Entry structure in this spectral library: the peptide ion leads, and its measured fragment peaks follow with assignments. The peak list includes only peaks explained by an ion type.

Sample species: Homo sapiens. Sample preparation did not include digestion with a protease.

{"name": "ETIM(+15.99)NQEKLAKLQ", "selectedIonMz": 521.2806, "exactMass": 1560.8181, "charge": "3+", "ms2": {"130.050": [87, "y1-17"], "147.077": [216, "y1"], "203.103": [68, "a2"], "213.087": [90, "b2-18"], "231.098": [38, "b2"], "260.161": [185, "y2"], "262.086": [47, "M(+15.99)N internal"], "313.224": [40, "KLA internal"], "326.173": [62, "b3-18"], "388.256": [115, "y3"], "426.306": [34, "LAKL internal"], "459.292": [217, "y4"], "470.287": [31, "y8-18^2"], "473.208": [40, "b4-18"], "572.377": [153, "y5"], "811.507": [39, "y7-18"], "829.515": [76, "y7"], "940.552": [88, "y8-17"], "1054.592": [157, "y9-17"], "1071.607": [484, "y9"], "1154.655": [379, "y10-64"], "1201.624": [151, "y10-17"], "1218.652": [999, "y10"], "1267.740": [206, "y11-64"], "1331.734": [478, "y11"]}}
ID confidence: 99%